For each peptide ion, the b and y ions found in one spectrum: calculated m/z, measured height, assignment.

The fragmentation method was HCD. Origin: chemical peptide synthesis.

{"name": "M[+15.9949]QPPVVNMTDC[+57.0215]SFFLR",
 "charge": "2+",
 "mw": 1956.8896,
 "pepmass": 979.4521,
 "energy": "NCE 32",
 "mz_values": [175.119,276.101,288.203,373.154,435.271,569.275,582.340,668.344,669.372,793.379,829.403,841.905,944.429,1045.477,1176.518,1290.561,1389.629,1585.750,1682.803],
 "intensity_values": [4,13,1,6,2,2,1,2,1,6,10,100,4,8,6,16,12,10,16],
 "ann": ["y1","b2","y2","b3","y3","b5","y4","b6","y5","y13^2","y6","y14^2","y7","y8","y9","y10","y11","y13","y14"]}

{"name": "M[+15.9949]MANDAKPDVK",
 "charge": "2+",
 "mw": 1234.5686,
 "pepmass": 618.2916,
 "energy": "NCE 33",
 "mz_values": [147.113,246.181,279.083,350.120,361.208,458.261,464.163,479.254,544.774,579.190,650.227,657.393,772.420,778.322,886.463,957.500,990.402,1088.541,1089.470],
 "intensity_values": [34,100,57,31,5,81,3,7,3,10,7,22,20,5,35,65,27,6,4],
 "ann": ["y1","y2","b2","b3","y3","y4","b4","y9^2","y10^2","b5","b6","y6","y7","b7","y8","y9","b9","y10","b10"]}

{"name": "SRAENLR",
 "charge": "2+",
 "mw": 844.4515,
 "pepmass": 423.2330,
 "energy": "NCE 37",
 "mz_values": [175.119,244.140,288.203,379.717,402.246,444.220,531.289,558.263,602.326,671.347],
 "intensity_values": [100,13,6,5,22,38,27,71,100,14],
 "ann": ["y1","b2","y2","y6^2","y3","b4","y4","b5","y5","b6"]}

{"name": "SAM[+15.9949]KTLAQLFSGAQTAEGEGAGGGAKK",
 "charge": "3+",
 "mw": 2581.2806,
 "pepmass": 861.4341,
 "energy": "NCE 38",
 "mz_values": [147.113,159.076,268.131,275.208,306.112,346.245,403.266,416.220,424.221,434.207,460.288,480.763,516.259,517.309,535.254,566.783,588.346,645.368,648.339,719.376,774.410,831.432,847.434,960.474,1031.512,1132.559,1260.618,1388.676,1475.708,1622.777],
 "intensity_values": [20,23,4,24,16,12,18,6,31,11,19,18,7,61,16,5,22,73,17,21,15,100,41,75,49,54,12,16,17,7],
 "ann": ["y1","b2","b5^2","y2","b3","y3","y4","y10^2","b8^2","b4","y5","b9^2","y12^2","y6","b5","y13^2","y7","y8","b6","b7","y9","y10","b8","y11","y12","y13","y14","y16","y17","y18"]}

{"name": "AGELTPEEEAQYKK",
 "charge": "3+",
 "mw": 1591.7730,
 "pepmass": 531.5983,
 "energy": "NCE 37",
 "mz_values": [129.066,147.113,258.108,275.208,283.668,319.187,371.193,383.708,438.271,448.230,472.240,512.751,561.277,566.330,611.801,637.367,668.343,698.336,761.375,766.409,827.378,895.452,1024.495,1121.547,1222.595,1335.679],
 "intensity_values": [35,13,31,12,1,2,3,1,13,1,2,4,100,7,19,13,1,1,1,11,1,20,17,31,3,1],
 "ann": ["b2","y1","b3","y2","y4^2","y5^2","b4","y6^2","y3","y7^2","b5","y8^2","y9^2","y4","y10^2","y5","y11^2","b7","y13^2","y6","b8","y7","y8","y9","y10","y11"]}

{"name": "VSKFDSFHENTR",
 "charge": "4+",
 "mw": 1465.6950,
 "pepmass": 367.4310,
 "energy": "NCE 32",
 "mz_values": [175.119,187.108,276.167,328.659,390.210,402.193,427.539,445.709,456.549,503.223,519.252,576.757,656.311,803.379,890.411,1005.438],
 "intensity_values": [22,7,6,63,23,21,9,45,13,52,68,100,59,13,18,10],
 "ann": ["y1","b2","y2","y5^2","y3","y6^2","y10^3","y7^2","y11^3","y8^2","y4","y9^2","y5","y6","y7","y8"]}